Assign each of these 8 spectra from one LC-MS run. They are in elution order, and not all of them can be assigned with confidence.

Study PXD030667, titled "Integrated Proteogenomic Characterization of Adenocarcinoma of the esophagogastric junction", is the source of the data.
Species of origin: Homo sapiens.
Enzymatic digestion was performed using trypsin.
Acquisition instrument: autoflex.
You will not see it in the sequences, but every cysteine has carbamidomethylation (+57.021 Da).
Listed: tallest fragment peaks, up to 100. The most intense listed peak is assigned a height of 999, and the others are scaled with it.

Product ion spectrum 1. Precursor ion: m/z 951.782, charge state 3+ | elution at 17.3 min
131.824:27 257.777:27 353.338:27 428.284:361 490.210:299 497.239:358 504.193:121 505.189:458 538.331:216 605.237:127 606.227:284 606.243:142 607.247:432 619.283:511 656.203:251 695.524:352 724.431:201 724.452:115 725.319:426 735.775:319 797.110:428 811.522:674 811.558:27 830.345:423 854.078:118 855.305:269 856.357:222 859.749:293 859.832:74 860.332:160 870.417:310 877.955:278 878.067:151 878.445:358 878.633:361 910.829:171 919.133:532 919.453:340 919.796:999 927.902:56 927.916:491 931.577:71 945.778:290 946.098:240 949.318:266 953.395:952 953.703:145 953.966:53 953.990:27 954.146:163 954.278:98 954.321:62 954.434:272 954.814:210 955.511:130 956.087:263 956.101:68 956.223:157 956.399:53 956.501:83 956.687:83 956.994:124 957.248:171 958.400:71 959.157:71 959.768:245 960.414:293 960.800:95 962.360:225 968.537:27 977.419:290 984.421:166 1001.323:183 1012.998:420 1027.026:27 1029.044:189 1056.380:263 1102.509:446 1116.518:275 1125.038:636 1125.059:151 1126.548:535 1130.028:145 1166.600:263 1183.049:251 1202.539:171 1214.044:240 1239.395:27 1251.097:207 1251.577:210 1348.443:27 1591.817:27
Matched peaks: 428.284 [y4] | 490.210 [b4] | 605.237 [b5] | 724.431 [y7] | 830.345 [b7] | 877.955 [y16(2+)] | 919.133 [parent-H3PO4(3+)] | 945.778 [parent-H2O(3+)] | 946.098 [parent-NH3(3+)] | 984.421 [b9] | 1116.518 [y21-NH3(2+)] | 1125.059 [y21(2+)] | 1251.097 [y23(2+)]
Best candidate: THNHDPQPGDPNSRPSS(+79.97)PKPAQPALK
Confidence in the match: about even, 50%
Other contenders: THNHDPQPGDPNS(+79.97)RPSSPKPAQPALK [less likely, 25%]; THNHDPQPGDPNSRPS(+79.97)SPKPAQPALK [less likely, 15%]
Too few site-determining ions to place the modification firmly.
Protein match: Epidermal growth factor receptor kinase substrate 8-like protein 3 (EPS8L3, Q8TE67)
Protein positions: 429-454

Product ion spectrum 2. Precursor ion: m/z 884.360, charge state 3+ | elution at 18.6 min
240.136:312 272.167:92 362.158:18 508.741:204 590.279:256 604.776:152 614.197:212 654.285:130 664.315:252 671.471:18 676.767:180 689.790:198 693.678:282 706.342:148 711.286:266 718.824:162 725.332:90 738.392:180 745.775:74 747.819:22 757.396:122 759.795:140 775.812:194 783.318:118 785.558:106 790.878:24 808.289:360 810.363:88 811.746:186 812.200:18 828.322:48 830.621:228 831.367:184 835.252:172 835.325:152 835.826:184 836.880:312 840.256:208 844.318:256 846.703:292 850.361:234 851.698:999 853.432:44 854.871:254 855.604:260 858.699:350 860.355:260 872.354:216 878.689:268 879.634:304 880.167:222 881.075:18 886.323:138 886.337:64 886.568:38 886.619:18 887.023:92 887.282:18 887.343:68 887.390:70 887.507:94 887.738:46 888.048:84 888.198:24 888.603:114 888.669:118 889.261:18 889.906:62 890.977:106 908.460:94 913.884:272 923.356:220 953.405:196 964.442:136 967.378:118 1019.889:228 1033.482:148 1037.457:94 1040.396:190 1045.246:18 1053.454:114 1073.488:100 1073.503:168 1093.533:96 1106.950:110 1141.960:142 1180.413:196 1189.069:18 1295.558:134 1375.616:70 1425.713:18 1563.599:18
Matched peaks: 272.167 [y2] | 604.776 [y10(2+)] | 654.285 [y5] | 725.332 [y6] | 745.775 [y12(2+)] | 835.325 [b14(2+)] | 835.826 [b14(2+) isotope] | 844.318 [y14-H2O(2+)] | 850.361 [b15-H3PO4(2+)] | 851.698 [parent-H3PO4(3+)] | 878.689 [parent-NH3(3+)] | 964.442 [y8-H2O] | 967.378 [y16(2+)] | 1033.482 [b9] | 1106.950 [b19(2+)]
Best candidate: RHPPDDDLSQDS(+79.97)PEQEASKS(+79.97)PR
Confidence in the match: about even, 60%
Other contenders: RHPPDDDLS(+79.97)QDSPEQEASKS(+79.97)PR [less likely, 15%]; RHPPDDDLSQDS(+79.97)PEQEAS(+79.97)KSPR [less likely, 10%]; other [less likely, 15%]
Too few site-determining ions to place the modification firmly.
Protein match: Forkhead box protein J2 (FOXJ2, Q9P0K8)
Protein positions: 153-174

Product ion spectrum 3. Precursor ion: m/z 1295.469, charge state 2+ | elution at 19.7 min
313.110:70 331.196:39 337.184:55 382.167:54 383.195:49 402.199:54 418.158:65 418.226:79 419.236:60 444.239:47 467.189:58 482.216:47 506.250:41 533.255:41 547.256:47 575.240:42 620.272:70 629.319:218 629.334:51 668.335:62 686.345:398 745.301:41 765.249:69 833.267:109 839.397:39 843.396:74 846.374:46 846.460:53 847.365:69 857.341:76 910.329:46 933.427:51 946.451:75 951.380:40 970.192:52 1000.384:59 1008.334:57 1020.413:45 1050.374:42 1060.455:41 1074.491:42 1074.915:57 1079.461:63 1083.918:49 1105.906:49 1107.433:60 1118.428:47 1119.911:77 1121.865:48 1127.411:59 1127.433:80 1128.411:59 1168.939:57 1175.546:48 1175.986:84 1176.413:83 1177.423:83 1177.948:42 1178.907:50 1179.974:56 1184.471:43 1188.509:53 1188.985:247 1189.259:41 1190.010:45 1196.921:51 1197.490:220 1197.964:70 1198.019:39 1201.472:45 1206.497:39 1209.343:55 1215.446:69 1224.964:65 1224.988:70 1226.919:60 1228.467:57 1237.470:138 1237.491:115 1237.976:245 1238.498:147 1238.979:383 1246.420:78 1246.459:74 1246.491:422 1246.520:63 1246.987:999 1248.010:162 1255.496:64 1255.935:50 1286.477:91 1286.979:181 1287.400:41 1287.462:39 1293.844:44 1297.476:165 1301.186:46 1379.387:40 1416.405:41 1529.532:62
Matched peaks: 331.196 [y3] | 418.226 [y4] | 533.255 [b5-H2O] | 620.272 [b6-H3PO4] | 629.319 [y6] | 668.335 [y7-H2O] | 686.345 [y7] | 833.267 [b7] | 846.374 [y8] | 1074.491 [y10] | 1121.865 [b20-NH3(2+)] | 1127.433 [y21-H3PO4(2+)] | 1176.413 [y21(2+)] | 1177.948 [y22-H3PO4(2+)] | 1178.907 [b21(2+)] | 1237.470 [b12-H3PO4] | 1237.491 [y11-H2O] | 1238.498 [y11-NH3] | 1246.491 [parent-H3PO4(2+)] | 1246.987 [parent-H3PO4(2+) isotope] | 1255.496 [y11] | 1286.477 [parent-H2O(2+)] | 1286.979 [parent-NH3(2+)]
Best candidate: HTPNTS(+79.97)DNEGSDT(+79.97)EVCGPNSPSK
Confidence in the match: about even, 40%
Other contenders: HTPNTSDNEGS(+79.97)DT(+79.97)EVCGPNSPSK [less likely, 25%]; HT(+79.97)PNTSDNEGSDT(+79.97)EVCGPNSPSK [less likely, 15%]; HTPNT(+79.97)SDNEGSDT(+79.97)EVCGPNSPSK [less likely, 10%]
Too few site-determining ions to place the modification firmly.
Protein match: PDZ domain-containing protein 8 (PDZD8, Q8NEN9)
Protein positions: 970-992

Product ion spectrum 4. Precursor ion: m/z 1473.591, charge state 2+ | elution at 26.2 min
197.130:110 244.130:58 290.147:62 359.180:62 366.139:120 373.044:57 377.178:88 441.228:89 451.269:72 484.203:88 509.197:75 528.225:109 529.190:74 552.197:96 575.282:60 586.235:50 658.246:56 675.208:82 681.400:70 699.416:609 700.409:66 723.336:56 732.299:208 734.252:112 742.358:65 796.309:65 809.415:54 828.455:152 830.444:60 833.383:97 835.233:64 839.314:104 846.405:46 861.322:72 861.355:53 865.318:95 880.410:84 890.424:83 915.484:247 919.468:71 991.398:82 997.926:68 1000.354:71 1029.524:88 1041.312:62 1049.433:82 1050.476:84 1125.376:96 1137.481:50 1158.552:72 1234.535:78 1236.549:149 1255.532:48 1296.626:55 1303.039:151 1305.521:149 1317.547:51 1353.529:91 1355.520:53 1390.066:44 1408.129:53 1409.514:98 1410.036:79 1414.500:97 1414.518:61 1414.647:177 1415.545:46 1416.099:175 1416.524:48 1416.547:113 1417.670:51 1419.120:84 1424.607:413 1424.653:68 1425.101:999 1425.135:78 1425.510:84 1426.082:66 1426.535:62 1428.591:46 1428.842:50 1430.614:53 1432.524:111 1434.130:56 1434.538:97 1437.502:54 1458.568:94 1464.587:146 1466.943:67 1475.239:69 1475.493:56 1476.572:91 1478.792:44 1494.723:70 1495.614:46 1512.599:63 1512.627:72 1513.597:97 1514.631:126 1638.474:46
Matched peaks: 244.130 [b2] | 484.203 [b4-H2O] | 586.235 [b5-NH3] | 681.400 [y6-H2O] | 699.416 [y6] | 732.299 [b6] | 828.455 [y7] | 861.355 [b7] | 915.484 [y8] | 991.398 [y16-NH3(2+)] | 1029.524 [y9] | 1158.552 [y10] | 1303.039 [y22-H3PO4(2+)] | 1355.520 [b11] | 1424.607 [parent-H3PO4(2+)] | 1424.653 [y12] | 1425.101 [parent-H3PO4(2+) isotope] | 1464.587 [parent-H2O(2+)]
Best candidate: KDEETEESEYDS(+79.97)EHENSEPVTNIR
Confidence in the match: more likely than not, 75%
Other contenders: KDEETEES(+79.97)EYDSEHENSEPVTNIR [less likely, 15%]
Too few site-determining ions to place the modification firmly.
Protein match: Pericentriolar material 1 protein (PCM1, Q15154)
Protein positions: 526-549

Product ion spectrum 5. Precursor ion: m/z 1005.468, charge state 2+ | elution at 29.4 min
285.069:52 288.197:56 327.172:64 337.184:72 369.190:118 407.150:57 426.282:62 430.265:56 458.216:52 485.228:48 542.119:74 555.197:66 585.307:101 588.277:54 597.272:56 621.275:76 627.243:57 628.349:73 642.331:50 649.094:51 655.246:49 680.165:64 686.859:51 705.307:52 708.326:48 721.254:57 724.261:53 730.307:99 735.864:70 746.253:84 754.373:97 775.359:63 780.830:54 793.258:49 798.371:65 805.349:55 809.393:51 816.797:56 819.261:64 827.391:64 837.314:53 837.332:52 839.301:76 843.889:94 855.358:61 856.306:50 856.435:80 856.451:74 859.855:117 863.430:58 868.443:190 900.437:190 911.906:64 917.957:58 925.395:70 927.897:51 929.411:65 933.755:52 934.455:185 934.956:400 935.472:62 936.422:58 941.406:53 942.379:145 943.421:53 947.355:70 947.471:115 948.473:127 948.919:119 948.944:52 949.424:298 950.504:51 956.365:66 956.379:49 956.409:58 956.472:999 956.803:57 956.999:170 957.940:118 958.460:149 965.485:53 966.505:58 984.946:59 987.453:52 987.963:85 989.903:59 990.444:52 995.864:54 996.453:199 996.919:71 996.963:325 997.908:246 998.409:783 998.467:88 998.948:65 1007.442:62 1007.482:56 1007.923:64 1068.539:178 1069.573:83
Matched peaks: 327.172 [b3-H3PO4] | 369.190 [y3-NH3] | 407.150 [b3-H2O] | 597.272 [b11(2+)] | 655.246 [b5] | 724.261 [b6-H2O] | 855.358 [b7] | 856.435 [y9-H2O] | 942.379 [b8] | 956.472 [parent-H3PO4(2+)] | 996.453 [parent-H2O(2+)] | 996.963 [parent-NH3(2+)] | 1068.539 [y11]
Best candidate: RTS(+79.97)ETSISPPGSSIGSPNR
Confidence in the match: about even, 55%
Other contenders: RT(+79.97)SETSISPPGSSIGSPNR [less likely, 15%]; RTSET(+79.97)SISPPGSSIGSPNR [less likely, 10%]; RTSETS(+79.97)ISPPGSSIGSPNR [less likely, 5%]; other [less likely, 15%]
Too few site-determining ions to place the modification firmly.
Protein match: Actin-binding LIM protein 3 (ABLIM3, O94929)
Protein positions: 275-293

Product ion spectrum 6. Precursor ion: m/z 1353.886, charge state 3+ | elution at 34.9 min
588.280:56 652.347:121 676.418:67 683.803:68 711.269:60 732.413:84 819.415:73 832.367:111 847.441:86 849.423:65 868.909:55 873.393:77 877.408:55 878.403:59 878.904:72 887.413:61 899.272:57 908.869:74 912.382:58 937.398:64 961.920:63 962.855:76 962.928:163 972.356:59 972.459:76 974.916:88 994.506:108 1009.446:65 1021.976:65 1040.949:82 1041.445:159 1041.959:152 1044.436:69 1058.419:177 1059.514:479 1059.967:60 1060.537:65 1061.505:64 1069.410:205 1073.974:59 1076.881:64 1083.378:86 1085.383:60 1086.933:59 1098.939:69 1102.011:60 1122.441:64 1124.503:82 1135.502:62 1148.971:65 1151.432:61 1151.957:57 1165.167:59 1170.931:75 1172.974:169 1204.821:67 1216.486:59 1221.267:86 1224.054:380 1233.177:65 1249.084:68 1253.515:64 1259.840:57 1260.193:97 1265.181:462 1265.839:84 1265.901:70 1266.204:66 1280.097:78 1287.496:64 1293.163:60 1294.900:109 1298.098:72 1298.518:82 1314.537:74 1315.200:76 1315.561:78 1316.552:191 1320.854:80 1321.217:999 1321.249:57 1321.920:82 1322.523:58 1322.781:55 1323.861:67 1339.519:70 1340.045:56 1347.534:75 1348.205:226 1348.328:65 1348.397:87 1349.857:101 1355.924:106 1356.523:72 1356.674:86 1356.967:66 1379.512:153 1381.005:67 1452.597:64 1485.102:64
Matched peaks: -
Best candidate: no reliable match

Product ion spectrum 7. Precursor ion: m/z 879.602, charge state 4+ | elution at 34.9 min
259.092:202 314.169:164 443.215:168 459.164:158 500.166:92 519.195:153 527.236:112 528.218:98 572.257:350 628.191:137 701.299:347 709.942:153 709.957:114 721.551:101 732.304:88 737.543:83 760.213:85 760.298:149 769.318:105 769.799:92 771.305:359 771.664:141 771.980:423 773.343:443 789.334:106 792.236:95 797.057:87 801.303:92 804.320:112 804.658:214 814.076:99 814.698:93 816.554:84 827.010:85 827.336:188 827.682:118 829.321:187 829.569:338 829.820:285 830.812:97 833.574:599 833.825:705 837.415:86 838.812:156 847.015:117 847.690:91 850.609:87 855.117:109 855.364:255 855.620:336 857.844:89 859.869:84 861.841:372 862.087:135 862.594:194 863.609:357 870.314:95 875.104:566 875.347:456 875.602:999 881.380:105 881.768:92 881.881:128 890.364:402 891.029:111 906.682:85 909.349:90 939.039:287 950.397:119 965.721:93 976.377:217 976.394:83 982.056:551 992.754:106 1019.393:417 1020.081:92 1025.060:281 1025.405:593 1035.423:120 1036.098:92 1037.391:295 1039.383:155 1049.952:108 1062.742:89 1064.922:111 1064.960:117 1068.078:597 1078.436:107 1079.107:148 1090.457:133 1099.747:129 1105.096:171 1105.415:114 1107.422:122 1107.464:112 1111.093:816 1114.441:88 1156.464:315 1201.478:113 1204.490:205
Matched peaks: 314.169 [b3] | 443.215 [b4] | 519.195 [y8(2+)] | 572.257 [b5] | 701.299 [b6] | 771.305 [y19(3+)] | 773.343 [y6] | 804.320 [y20(3+)] | 804.658 [y20(3+) isotope] | 827.010 [b21(3+)] | 833.574 [y27(4+)] | 833.825 [y27(4+) isotope] | 838.812 [y13(2+)] | 847.015 [y21(3+)] | 855.117 [parent-H3PO4(4+)] | 855.364 [b15-NH3(2+)] | 861.841 [y28(4+)] | 862.087 [y28(4+) isotope] | 863.609 [parent-CH4SO(4+)] | 875.104 [parent-H2O(4+)] | 875.347 [parent-NH3(4+)] | 875.602 [parent-NH3(4+) isotope] | 939.039 [y23(3+)] | 982.056 [y24(3+)] | 1019.393 [y8-H2O] | 1025.060 [y25(3+)] | 1037.391 [y8] | 1068.078 [y26(3+)] | 1105.415 [b9] | 1107.464 [y19-H3PO4(2+)] | 1111.093 [y27(3+)] | 1114.441 [b28(3+)] | 1156.464 [y19(2+)] | 1204.490 [b10]
Best candidate: ALEEEEM(+15.99)EQVGQAEHLEEEHDPS(+79.97)PEEQDR
Confidence in the match: highly likely, 90%
Elemental formula: C139H212N39O64PS
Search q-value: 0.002
Protein match: Golgi integral membrane protein 4 (GOLIM4, O00461)
Protein positions: 342-370

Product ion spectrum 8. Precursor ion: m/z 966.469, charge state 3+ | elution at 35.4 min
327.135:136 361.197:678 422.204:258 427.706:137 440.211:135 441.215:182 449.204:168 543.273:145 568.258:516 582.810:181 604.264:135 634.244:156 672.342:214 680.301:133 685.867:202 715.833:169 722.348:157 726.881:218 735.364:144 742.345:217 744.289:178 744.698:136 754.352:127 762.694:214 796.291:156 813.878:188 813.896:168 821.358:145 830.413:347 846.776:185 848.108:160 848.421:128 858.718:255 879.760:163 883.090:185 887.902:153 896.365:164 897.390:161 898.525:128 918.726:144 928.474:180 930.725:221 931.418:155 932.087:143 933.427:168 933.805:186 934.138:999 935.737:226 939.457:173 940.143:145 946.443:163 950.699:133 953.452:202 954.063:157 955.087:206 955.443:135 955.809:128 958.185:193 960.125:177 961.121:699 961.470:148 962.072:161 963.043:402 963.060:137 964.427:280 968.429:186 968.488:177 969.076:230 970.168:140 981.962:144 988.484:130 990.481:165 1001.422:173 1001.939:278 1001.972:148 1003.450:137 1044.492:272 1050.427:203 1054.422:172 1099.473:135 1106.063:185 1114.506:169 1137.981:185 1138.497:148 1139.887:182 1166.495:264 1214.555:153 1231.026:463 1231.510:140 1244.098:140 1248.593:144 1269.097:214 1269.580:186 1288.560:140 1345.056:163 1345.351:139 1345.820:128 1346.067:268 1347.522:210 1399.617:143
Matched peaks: 361.197 [y2] | 543.273 [b6] | 672.342 [y5] | 685.867 [b14-H3PO4(2+)] | 830.413 [y7] | 933.805 [parent-H3PO4(3+)] | 946.443 [b18-H2O(2+)] | 955.443 [b18(2+)] | 981.962 [b19-H2O(2+)] | 988.484 [y9] | 1001.422 [y18(2+)] | 1269.097 [b25(2+)]
Best candidate: SSSPALKPKPNPPS(+79.97)PENTASSAPVDWR
Confidence in the match: about even, 55%
Other contenders: SSSPALKPKPNPPSPENT(+79.97)ASSAPVDWR [less likely, 15%]; SSS(+79.97)PALKPKPNPPSPENTASSAPVDWR [less likely, 5%]; S(+79.97)SSPALKPKPNPPSPENTASSAPVDWR [less likely, 5%]; other [less likely, 20%]
Too few site-determining ions to place the modification firmly.
Protein match: Uncharacterized protein C6orf132 (C6orf132, Q5T0Z8)
Protein positions: 436-462